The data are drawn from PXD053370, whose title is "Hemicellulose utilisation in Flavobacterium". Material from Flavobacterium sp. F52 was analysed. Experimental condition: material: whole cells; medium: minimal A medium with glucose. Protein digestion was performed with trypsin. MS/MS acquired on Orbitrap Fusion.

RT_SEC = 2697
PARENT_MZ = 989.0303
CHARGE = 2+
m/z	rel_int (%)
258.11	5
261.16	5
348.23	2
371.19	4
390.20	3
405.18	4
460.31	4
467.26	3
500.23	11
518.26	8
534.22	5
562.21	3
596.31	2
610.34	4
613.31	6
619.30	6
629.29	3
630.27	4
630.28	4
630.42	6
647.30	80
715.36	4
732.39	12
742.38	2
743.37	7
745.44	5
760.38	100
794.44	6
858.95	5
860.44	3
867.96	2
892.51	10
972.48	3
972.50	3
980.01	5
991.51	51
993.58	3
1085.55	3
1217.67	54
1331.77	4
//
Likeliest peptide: LFEQEIPEVFDGLITVK
Chance of being right: 70%
Other candidates: LFEQEIPEVFDGLISIK, 20%
The evidence is split between these peptides.
Peak annotations for the leading candidate:
258.11	int(EQ)
261.16	b_2
371.19	int(QEI)
390.20	b_3
405.18	int(FEQ)
460.31	y_4
500.23	int(EQEI)
518.26	b_4
534.22	int(FEQE)
619.30	a_5
629.29	b_5-H2O
630.28	b_5-NH3
630.42	y_6
647.30	b_5
732.39	a_6
742.38	b_6-H2O
743.37	b_6-NH3
745.44	y_7
760.38	b_6
794.44	y_14^2
858.95	y_15^2
892.51	y_8
980.01	precursor-H2O^2
1085.55	b_9
1217.67	y_11